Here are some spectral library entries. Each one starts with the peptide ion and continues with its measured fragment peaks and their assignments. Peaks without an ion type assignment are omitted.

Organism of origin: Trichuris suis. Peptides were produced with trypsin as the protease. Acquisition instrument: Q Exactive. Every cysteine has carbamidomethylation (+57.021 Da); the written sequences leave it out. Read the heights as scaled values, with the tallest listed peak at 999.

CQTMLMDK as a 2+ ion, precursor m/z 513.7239
74.060 = 63 "Imm-T"
84.045 = 72 "Imm-Q-NH3"
84.081 = 999 "Imm-K-NH3"
86.097 = 439 "Imm-L/I"
101.107 = 63 "Imm-K"
104.053 = 109 "Imm-M"
129.102 = 586 "y1-H2O"
130.087 = 243 "y1-NH3"
133.043 = 357 "a1"
147.113 = 330 "y1"
244.128 = 61 "y2-H2O"
262.139 = 331 "y2"
271.085 = 34 "b2-H2O"
272.068 = 79 "b2-NH3"
289.097 = 145 "b2"
346.180 = 105 "int TML"
360.158 = 61 "int LMD"
372.133 = 61 "b3-H2O"
390.144 = 76 "b3"
393.180 = 247 "y3"
506.266 = 194 "y4"
637.305 = 108 "y5"
738.354 = 219 "y6"
849.385 = 77 "y7-NH3"
Est. probability: 0.99

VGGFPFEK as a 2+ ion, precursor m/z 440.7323
70.066 = 77 "Imm-P"
72.081 = 999 "Imm-V"
84.082 = 27 "Imm-K-NH3"
120.081 = 104 "Imm-F"
129.102 = 75 "a2"
130.087 = 14 "y1-NH3"
147.113 = 32 "y1"
157.097 = 100 "b2"
214.119 = 42 "b3"
217.134 = 65 "int FP-CO"
245.129 = 65 "int FP"
258.145 = 48 "y2-H2O"
262.120 = 15 "int GGF"
276.156 = 76 "y2"
359.171 = 11 "int GGFP"
374.171 = 88 "int PFE"
423.224 = 35 "y3"
502.270 = 21 "y4-H2O"
520.276 = 289 "y4"
667.349 = 10 "y5"
724.362 = 30 "y6"
781.386 = 78 "y7"
Est. probability: 0.99

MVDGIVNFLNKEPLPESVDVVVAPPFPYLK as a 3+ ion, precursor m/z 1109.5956
231.117 = 32 "b2"
261.124 = 39 "int PY"
286.139 = 56 "int DGI"
296.125 = 68 "int PES-H2O"
314.134 = 66 "int PES"
314.174 = 29 "int VDV"
342.182 = 68 "int PPF"
374.207 = 32 "y6-NH3(2+)"
375.206 = 350 "int NFL"
385.207 = 61 "int VDGI"
403.169 = 43 "b4"
488.254 = 76 "a5"
516.248 = 74 "b5"
520.314 = 262 "y4"
528.229 = 220 "int PESVD"
602.301 = 38 "int PPFPY"
615.313 = 30 "b6"
627.300 = 72 "int PESVDV"
715.381 = 57 "int PPFPYL"
729.367 = 33 "b7"
764.440 = 68 "y6"
825.435 = 29 "b15-H2O(2+)"
861.487 = 999 "y7"
876.426 = 32 "b8"
932.526 = 244 "y8"
1031.596 = 164 "y9"
1130.661 = 165 "y10"
1229.727 = 39 "y11"
1342.684 = 44 "b12-H2O"
1344.756 = 95 "y12"
1360.694 = 148 "b12"
1570.832 = 209 "b14"
1756.965 = 40 "y16"
Est. probability: 0.99